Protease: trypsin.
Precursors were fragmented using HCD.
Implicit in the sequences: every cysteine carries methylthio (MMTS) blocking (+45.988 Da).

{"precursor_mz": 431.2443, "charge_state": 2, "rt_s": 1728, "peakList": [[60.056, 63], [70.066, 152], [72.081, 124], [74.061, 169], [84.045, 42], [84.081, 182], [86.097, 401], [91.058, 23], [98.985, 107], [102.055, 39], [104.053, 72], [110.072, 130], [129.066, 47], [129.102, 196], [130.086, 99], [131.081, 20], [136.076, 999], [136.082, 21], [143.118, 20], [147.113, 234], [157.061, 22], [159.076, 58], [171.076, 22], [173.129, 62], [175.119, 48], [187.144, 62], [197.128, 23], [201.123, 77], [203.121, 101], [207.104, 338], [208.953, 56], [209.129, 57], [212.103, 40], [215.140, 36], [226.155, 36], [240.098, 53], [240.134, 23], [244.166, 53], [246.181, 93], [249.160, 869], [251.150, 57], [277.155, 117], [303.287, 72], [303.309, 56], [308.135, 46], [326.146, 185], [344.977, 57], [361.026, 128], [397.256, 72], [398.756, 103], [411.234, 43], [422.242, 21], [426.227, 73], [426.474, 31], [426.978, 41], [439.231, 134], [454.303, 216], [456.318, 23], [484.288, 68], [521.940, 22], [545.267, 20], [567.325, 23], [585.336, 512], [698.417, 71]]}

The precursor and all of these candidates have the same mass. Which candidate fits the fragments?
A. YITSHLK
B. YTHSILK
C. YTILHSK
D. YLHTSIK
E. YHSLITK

A, which is YITSHLK. Matched b and y ion counts: 6 for A, 2 for B, 3 for C, 4 for D and 2 for E.

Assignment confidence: confident
Ion assignments:
136.076  imm Y
249.160  a2
585.336  y5
86.097  imm L/I
147.113  y1
129.102  y1-H2O
326.146  internal TSH
84.081  imm K-NH3
74.061  imm T
439.231  internal ITSH
110.072  imm H
277.155  b2
130.086  y1-NH3
397.256  y3
698.417  y6
484.288  y4
187.144  internal IT-CO
251.150  internal HL
308.135  internal TSH-H2O
215.140  internal IT
567.325  y5-H2O
197.128  internal IT-H2O
422.242  precursor-H2O^2